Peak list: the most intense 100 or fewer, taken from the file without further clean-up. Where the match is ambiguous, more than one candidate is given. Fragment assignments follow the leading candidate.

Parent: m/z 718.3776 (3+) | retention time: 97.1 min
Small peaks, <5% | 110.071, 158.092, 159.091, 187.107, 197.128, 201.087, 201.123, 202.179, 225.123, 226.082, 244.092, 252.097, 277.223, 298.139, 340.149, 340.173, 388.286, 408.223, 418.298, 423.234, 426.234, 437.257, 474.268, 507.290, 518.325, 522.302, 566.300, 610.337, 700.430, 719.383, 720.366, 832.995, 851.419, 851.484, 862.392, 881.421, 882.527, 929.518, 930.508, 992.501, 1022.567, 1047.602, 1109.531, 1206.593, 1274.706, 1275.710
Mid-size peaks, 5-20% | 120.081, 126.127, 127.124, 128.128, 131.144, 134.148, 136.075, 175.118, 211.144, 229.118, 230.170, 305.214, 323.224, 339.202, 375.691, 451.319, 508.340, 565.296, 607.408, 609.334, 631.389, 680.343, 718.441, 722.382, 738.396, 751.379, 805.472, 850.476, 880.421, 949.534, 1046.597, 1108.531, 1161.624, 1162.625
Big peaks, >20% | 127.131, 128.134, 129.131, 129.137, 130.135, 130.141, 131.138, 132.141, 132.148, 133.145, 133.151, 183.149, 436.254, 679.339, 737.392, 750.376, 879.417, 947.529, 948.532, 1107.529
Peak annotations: 175.12 y1+ +R, 423.23 y3+ +FT, 522.30 y4+ +V, 609.33 y5+ +S, 737.39 y6+ +Q, 850.48 y7+ +I, 947.53 y8+ +P, 474.27 y8++, 1046.60 y9+ +V, 1161.62 y10+ +D, 1274.71 y11+ +L, 436.25 b1+ +(tmtpro)-M, 565.30 b2+ +E, 679.34 b3+ +N, 750.38 b4+ +A, 879.42 b5+ +E, 992.50 b6+ +L, 1107.53 b7+ +D, 1206.59 b8+ +V, 158.09 y1-NH3+, 720.37 y6-NH3+, 929.52 y8-H2O+, 930.51 y8-NH3+, 862.39 b5-NH3+, 722.38 a4+, 851.42 a5+, 183.15 int(PI-CO), 187.11 int(SV), 197.13 int(VP), 201.09 int(AE), 201.12 int(LD-CO), 211.14 int(PI), 226.08 int(EN-H2O), 229.12 int(LD), 244.09 int(EN), 339.20 int(PIQ), 426.23 int(PIQS), 120.08 immonium F, 305.21 whole tag, 126.13 tag reporter, 127.12 tag reporter, 127.13 tag reporter, 128.13 tag reporter, 128.13 tag reporter, 129.13 tag reporter, 129.14 tag reporter, 130.14 tag reporter, 130.14 tag reporter, 131.14 tag reporter, 131.14 tag reporter, 132.14 tag reporter, 132.15 tag reporter, 133.15 tag reporter, 133.15 tag reporter, 134.15 tag reporter, 437.26 b1+ isotope, 566.30 b2+ isotope, 610.34 y5+ isotope, 680.34 b3+ isotope, 738.40 y6+ isotope, 751.38 b4+ isotope, 851.48 y7+ isotope, 880.42 b5+ isotope, 881.42 b5+ 2nd isotope, 948.53 y8+ isotope, 949.53 y8+ 2nd isotope, 1047.60 y9+ isotope, 1108.53 b7+ isotope, 1109.53 b7+ 2nd isotope, 1162.63 y10+ isotope, 1275.71 y11+ isotope
Rank 1: (tmtpro)-MENAELDVPIQSVFTR (very high, 99%)
Chemical formula: C88[13C]7H154N22[15N]2O30S
Intensity explained: 86%
Backbone bonds with an ion: 14 of 15
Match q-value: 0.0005
Organism: Homo sapiens

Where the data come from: Derived from Homo sapiens. The enzyme used for digestion was trypsin. Setup: Orbitrap Exploris 480, HCD.